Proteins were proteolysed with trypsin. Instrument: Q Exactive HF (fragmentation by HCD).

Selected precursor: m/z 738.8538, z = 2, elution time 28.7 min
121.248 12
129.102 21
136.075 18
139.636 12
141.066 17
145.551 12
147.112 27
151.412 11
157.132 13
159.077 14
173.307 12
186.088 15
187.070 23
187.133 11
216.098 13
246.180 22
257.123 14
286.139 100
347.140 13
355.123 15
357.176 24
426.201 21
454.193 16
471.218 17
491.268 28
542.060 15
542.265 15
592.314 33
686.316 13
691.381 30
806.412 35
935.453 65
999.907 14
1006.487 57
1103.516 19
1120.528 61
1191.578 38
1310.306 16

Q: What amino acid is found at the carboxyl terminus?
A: Lysine [K].

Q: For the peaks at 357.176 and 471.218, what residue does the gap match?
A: The distance between the peaks is 114.042, which fits the residue mass of asparagine (N), 114.043.

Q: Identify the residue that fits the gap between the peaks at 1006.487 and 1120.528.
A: Measured gap 114.041 versus residue mass 114.043: a match to asparagine (N).

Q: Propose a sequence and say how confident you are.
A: ADVANAEDVTNMVK
Confidence in the match: almost certain

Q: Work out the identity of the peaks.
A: 129.102 y1-H2O, 147.112 y1, 159.077 a2, 186.088 int(AN), 187.070 b2, 216.098 int(TN), 246.180 y2, 257.123 int(ANA), 286.139 b3, 347.140 int(TNM), 357.176 b4, 454.193 b5-NH3, 471.218 b5, 491.268 y4, 542.265 b6, 592.314 y5, 691.381 y6, 806.412 y7, 935.453 y8, 1006.487 y9, 1103.516 y10-NH3, 1120.528 y10, 1191.578 y11

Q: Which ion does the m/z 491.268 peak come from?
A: At m/z 491.268: y4, corresponding to the last 4 residues (NMVK), charge 1+.